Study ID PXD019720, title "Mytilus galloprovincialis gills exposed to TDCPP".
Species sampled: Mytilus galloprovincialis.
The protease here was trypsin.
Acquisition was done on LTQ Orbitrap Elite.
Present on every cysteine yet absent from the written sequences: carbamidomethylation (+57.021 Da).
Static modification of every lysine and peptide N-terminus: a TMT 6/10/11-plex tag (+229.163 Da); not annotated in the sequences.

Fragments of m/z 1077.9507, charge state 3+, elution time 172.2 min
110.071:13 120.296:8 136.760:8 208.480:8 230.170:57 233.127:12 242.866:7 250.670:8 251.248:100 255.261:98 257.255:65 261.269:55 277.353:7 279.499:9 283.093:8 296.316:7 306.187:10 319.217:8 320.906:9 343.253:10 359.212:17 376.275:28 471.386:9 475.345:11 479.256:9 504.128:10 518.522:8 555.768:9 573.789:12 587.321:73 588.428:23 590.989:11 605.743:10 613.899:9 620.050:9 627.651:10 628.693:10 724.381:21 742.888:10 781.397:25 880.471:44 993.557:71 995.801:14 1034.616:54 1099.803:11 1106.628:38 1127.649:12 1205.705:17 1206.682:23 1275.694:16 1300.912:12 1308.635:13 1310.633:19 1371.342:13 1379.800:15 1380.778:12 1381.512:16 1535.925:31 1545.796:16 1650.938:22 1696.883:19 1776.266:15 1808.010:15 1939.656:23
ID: ELDHGVLIVGYGVDGSKPYWIVK, probability 99%
Modifications: only the fixed ones
Chemical formula: C144[13C]12H242N31[15N]3O39
Precursor mass error: -0.3 ppm
Neutral mass: 3230.830 Da
Fragment matches:
m/z 376.28: y1+
m/z 475.35: y2+
m/z 588.43: y3+
m/z 1034.62: y6+
m/z 1535.93: y9+
m/z 1650.94: y10+
m/z 1380.78: y21++
m/z 359.21: b1+
m/z 587.32: b3+
m/z 724.38: b4+
m/z 781.40: b5+
m/z 880.47: b6+
m/z 993.56: b7+
m/z 1106.63: b8+
m/z 1205.71: b9+
m/z 1696.88: b14+
m/z 110.07: imm(H)
m/z 230.17: intact tag